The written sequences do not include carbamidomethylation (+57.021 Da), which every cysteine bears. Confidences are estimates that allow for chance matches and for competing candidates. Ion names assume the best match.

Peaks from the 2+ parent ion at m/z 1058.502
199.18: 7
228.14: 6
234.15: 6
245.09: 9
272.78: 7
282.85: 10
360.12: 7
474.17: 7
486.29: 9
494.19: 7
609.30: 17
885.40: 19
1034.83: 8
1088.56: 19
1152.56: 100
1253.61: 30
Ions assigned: {"a2": 199.18, "IGG internal": 228.14, "y2": 234.15, "PM(+15.99) internal": 245.09, "PM(+15.99)D internal": 360.12, "y5": 609.30, "y7": 885.40, "y10-CH4SO": 1088.56, "y10": 1152.56, "y11": 1253.61}
Peptide matches:
- LIGGPM(+15.99)DYTPGIFEM(+15.99)DISK (prob. 90%)
Molecular formula: C94H146N20O31S2 | Theoretical neutral mass: 2114.9904 Da | Matched intensity: 82% | Cleavages seen: 5 of 18 | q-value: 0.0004 | Order not shown by the fragments: L1-Y8, P10-I12, F13-E14, M15-I17, S18-K19

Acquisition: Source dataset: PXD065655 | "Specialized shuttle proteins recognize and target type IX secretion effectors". Sample origin: Flavobacterium johnsoniae. Sample conditions: strain: CJ1827 (streptomycin-resistant derivative of ATCC 17061); material: cell lysate; medium: Casitone Yeast Extract (CYE); extract: anti-GFP co-immunoprecipitation after DSSO cross-linking. The enzyme used for digestion was trypsin. Analysis was carried out on Q Exactive Plus. The peak lists were processed by MaxQuant, which moves fragments of known charge to their 1+ m/z.